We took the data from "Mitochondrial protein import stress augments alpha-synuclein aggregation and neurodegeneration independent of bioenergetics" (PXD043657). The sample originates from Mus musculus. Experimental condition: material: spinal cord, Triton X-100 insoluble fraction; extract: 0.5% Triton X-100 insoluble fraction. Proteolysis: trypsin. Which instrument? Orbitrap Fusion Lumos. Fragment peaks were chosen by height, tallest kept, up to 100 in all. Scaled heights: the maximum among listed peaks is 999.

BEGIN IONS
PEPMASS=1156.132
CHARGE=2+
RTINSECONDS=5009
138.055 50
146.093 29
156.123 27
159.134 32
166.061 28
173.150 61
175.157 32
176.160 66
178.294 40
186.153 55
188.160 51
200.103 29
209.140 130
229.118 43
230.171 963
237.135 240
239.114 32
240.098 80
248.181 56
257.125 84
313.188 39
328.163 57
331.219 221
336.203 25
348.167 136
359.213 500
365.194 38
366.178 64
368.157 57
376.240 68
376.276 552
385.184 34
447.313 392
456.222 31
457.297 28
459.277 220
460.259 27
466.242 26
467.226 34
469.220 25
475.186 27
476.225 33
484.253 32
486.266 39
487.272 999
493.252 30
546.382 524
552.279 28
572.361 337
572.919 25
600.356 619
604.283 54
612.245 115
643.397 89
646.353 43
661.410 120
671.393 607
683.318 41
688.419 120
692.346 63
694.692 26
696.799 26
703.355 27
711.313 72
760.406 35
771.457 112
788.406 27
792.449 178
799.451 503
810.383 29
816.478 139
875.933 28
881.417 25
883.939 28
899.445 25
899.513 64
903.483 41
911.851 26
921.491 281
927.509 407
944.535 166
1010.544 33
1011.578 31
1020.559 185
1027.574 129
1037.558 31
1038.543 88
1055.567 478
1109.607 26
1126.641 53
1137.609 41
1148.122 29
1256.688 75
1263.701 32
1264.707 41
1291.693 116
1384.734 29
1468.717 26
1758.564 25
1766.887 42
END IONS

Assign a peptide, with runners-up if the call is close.
[TMT6plex]-EQLAQQQVHVEMDVAK[TMT6plex] [very strong]

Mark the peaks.
b2 at 487.272, whole tag at 230.171, b3 at 600.356, b4 at 671.393, y1 at 376.276, y3 at 546.382, b5 at 799.451, b1 at 359.213, b7 at 1055.567, b6 at 927.509, y2 at 447.313, a3 at 572.361, y6 at 921.491, internal VH at 237.135, a1 at 331.219, a2 at 459.277, y7 at 1020.559, y5 at 792.449, internal HVE-H2O at 348.167, internal VH-CO at 209.140, a7 at 1027.574, y4 at 661.410, b9 at 1291.693, a5 at 771.457, y4-H2O at 643.397, b7-NH3 at 1038.543, internal QQ at 257.125, y9 at 1256.688, internal HVE at 366.178, a6 at 899.513, internal AQQ at 328.163, internal VE at 229.118, b9(2+) at 646.353, a9 13C at 1264.707, b8-NH3 at 1137.609, y6-H2O at 903.483, internal QLA at 313.188, internal QVH at 365.194, b11(2+) at 760.406, internal QQQ at 385.184, a9 at 1263.701, internal QQQV at 484.253, b7-H2O at 1037.558, internal AQQQ at 456.222, internal QQVH at 493.252, internal AQ at 200.103, y10 at 1384.734, internal VEMD at 475.186, internal VHV at 336.203

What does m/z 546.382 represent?
m/z 546.382 represents y3, namely the last 3 residues (VAK), charge 1+.

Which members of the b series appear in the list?
b1, b2, b3, b4, b5, b6, b7, b9 and b11.

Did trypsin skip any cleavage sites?
Missed sites: 0.